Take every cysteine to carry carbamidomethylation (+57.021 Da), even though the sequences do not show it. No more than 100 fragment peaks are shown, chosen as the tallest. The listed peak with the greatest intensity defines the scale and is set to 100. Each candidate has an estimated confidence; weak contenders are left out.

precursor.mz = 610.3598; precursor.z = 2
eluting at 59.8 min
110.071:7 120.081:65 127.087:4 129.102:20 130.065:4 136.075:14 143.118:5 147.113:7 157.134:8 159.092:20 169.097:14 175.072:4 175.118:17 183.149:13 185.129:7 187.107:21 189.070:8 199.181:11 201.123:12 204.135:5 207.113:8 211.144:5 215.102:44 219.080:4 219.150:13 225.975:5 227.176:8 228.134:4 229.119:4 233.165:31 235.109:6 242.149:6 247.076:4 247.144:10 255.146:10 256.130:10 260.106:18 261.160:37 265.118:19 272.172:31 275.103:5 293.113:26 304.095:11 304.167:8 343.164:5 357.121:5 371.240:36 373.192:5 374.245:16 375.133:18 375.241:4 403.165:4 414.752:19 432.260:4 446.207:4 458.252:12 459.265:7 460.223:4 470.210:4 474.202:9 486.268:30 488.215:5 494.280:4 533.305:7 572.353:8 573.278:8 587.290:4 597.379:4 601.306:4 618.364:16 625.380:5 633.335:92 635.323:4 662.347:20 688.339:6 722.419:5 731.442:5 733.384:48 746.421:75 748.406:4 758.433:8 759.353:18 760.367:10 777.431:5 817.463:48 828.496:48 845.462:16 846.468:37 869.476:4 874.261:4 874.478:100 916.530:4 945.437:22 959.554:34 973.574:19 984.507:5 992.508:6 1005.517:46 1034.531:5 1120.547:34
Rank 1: FLLLAETSIGR
Conf.: good, 90%
PTMs: none
Formula: C56H94N14O16
Error: +6.4 ppm
Bonds covered: 7 of 10
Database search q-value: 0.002
Observed mass: 1218.705 Da
Assigned peaks: 120.08 is immonium F | 175.12 is y1 | 233.17 is a2 | 261.16 is b2 | 374.25 is b3 | 432.26 is y4 | 533.31 is y5 | 662.35 is y6 | 733.38 is y7 | 846.47 is y8 | 959.55 is y9
Another precursor seems to contribute: VDMGALFDVPR (2+, m/z 610.31): 215.10 is b2 | 272.17 is y2 | 371.24 is y3 | 403.17 is b4 | 474.20 is b5 | 486.27 is y4 | 587.29 is b6 | 633.34 is y5 | 746.42 is y6 | 874.48 is y8 | 1005.52 is y9 | 1120.55 is y10

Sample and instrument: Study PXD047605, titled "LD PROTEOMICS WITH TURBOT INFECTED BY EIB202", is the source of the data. Sample origin: Scophthalmus maximus. Conditions of this sample: material: liver lipid droplets; time: 48 hours post-injection; treatment: PBS injection (control). The protease here was trypsin. How were the spectra acquired? On Q Exactive HF, using HCD.